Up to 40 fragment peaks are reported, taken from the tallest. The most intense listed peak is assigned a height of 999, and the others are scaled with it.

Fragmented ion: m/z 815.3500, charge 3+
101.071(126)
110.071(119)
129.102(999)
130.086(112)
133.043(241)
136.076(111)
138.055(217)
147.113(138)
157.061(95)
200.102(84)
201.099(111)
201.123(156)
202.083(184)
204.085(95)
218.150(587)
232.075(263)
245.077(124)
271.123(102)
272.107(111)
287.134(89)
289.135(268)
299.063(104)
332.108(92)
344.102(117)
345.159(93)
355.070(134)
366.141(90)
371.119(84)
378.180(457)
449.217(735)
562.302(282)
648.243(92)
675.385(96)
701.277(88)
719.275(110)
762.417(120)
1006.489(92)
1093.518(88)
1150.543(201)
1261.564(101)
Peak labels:
449.217 y4
218.150 y2
378.180 y3
562.302 y5
289.135 int C(+57.02)K
232.075 int AC(+57.02)
133.043 imm C(cam)
1150.543 y11
202.083 b3
201.123 y2-NH3
101.071 imm Q
245.077 int DE
762.417 y7
344.102 b4-H2O
719.275 b8
1261.564 y12-NH3
675.385 y6
345.159 int IAC(+57.02)
332.108 int SDE
648.243 b7
1006.489 y9
287.134 int SQA
1093.518 y10
200.102 int QA
Peptide matches:
#1 GGSC(+57.02)SQAASSN(+0.98)SAQGSDESLIAC(+57.02)KA (confidence 0.60)
#2 GGSC(+57.02)SQAASSNSAQ(+0.98)GSDESLIAC(+57.02)KA (confidence 0.30)
#3 GGSC(+57.02)SQAASSNSAQGSDESLIAC(+57.02)KA as its M+1 isotope (confidence 0.05)

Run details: Taxon: Homo sapiens. The study maps proteome changes in primary human peripheral blood mononuclear cells upon inflammatory stimulation and subsequent dexamethasone treatment. This dataset holds the secreted proteins (supernatant) of untreated control cells from three donors, each measured twice. The sample: material: peripheral blood mononuclear cell culture supernatant; treatment: untreated control; extract: secreted proteins; method: Q Exactive shotgun proteomics. The data were collected using HCD fragmentation.